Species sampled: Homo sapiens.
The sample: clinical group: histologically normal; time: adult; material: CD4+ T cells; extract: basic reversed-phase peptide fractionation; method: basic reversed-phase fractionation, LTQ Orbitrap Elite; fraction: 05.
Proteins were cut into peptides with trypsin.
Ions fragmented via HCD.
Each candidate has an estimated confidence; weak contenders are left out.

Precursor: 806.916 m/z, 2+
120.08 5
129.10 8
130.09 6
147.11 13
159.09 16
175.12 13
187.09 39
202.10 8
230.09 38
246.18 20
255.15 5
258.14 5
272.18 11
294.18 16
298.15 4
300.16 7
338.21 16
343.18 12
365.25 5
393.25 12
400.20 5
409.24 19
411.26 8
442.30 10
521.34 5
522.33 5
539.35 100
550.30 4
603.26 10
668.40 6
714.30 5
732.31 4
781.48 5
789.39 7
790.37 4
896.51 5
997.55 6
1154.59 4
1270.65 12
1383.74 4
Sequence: [+43.0058]-WIGSETDLEPPVVK
Confidence in the match: 0.99
Molecular formula: C73H113N17O24 | Cleavages seen: 11 of 13 | Protein's organism: Homo sapiens | Neutral mass: 1611.817 Da | Stretches of unproven order: S4-E5, P11-V12
Peak identities:
129.10 y1-H2O+
130.09 y1-NH3+
147.11 y1+
159.09 Imm-W
202.10 a1+
230.09 b1+
246.18 y2+
258.14 IGS internal
294.18 PPV internal
343.18 b2+
393.25 PPVV internal
400.20 b3+
442.30 y4+
522.33 y5-NH3+
539.35 y5+
668.40 y6+
781.48 y7+
896.51 y8+
997.55 y9+
1270.65 y12+
1383.74 y13+